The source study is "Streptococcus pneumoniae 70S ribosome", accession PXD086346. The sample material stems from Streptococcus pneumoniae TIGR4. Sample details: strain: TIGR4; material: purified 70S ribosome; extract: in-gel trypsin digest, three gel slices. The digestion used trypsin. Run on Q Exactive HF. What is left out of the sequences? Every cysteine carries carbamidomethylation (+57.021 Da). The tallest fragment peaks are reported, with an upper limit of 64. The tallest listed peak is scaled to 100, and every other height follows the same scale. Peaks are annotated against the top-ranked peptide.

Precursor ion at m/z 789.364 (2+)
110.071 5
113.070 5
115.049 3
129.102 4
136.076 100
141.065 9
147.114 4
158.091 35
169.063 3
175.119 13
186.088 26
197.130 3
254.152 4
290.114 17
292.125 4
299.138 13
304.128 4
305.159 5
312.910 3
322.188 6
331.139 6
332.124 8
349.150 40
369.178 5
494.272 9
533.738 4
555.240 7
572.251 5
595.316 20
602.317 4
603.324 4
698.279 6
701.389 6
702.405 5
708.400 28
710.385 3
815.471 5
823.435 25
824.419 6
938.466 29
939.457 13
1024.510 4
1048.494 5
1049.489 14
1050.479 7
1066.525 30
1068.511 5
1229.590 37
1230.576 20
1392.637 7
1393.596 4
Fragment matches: y1 +R at 175.119, y2 +F at 322.188, y4 +TA at 494.272, y5 +T at 595.316, y6 +L at 708.400, y7 +D at 823.435, y8 +D at 938.466, y9 +Q at 1066.525, y10 +Y at 1229.590, y11 +Y at 1392.637, b2 +NA at 186.088, b3 +Y at 349.150, y2-NH3 at 305.159, y9-H2O at 1048.494, y9-NH3 at 1049.489, b2-NH3 at 169.063, b3-H2O at 331.139, b3-NH3 at 332.124, a2 at 158.091, imm Y at 136.076
Assignment: NAYYQDDLTTAFR
Match probability: 0.99
Alternatives: none close
PTMs: none
Formula: C70H100N18O24
Calculated mass: 1576.7158 Da
Intensity explained: 70%
Backbone bonds with an ion: 10 of 12
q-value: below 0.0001
Organism: Streptococcus pneumoniae
Neutral mass: 1576.713 Da
Stretches of unproven order: N1-A2, T10-A11